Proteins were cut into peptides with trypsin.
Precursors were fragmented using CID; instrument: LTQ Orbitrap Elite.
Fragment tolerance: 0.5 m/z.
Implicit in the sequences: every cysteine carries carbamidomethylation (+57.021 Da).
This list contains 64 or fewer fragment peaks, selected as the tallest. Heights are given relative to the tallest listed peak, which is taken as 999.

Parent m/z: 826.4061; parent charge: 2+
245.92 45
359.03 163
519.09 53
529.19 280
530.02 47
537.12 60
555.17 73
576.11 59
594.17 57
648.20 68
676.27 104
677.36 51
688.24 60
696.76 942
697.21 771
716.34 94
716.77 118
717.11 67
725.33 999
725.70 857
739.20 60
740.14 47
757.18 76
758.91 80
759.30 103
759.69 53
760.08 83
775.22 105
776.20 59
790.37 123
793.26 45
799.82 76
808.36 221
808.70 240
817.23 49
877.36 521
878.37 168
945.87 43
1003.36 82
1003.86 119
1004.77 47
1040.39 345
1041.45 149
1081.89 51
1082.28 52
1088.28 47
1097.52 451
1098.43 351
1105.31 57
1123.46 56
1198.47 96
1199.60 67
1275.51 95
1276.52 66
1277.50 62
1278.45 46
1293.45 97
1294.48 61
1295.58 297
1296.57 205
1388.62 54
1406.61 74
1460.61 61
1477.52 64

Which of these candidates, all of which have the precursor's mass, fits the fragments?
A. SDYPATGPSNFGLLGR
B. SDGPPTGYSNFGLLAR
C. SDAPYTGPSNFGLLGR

Option B. b and y ions matched in the spectrum: 3 for A, 19 for B and 3 for C.

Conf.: 99%
Peaks accounted for:
245.92  y2
359.03  y3
529.19  y5
530.02  y5 M+1
537.12  b6-H2O
555.17  b6
594.17  b7-H2O
648.20  y12^2
676.27  y6
677.36  y6 M+1
696.76  y13^2
716.34  y14-H2O^2
725.33  y14^2
757.18  b8-H2O
775.22  b8
776.20  b8 M+1
790.37  y7
817.23  precursor-H2O^2
877.36  y8
878.37  y8 M+1
1040.39  y9
1041.45  y9 M+1
1097.52  y10
1098.43  y10 M+1
1105.31  b11-H2O
1123.46  b11
1198.47  y11
1199.60  y11 M+1
1275.51  b13-H2O
1293.45  b13
1294.48  b13 M+1
1295.58  y12
1296.57  y12 M+1
1388.62  b14-H2O
1406.61  b14
1460.61  b15-NH3
1477.52  b15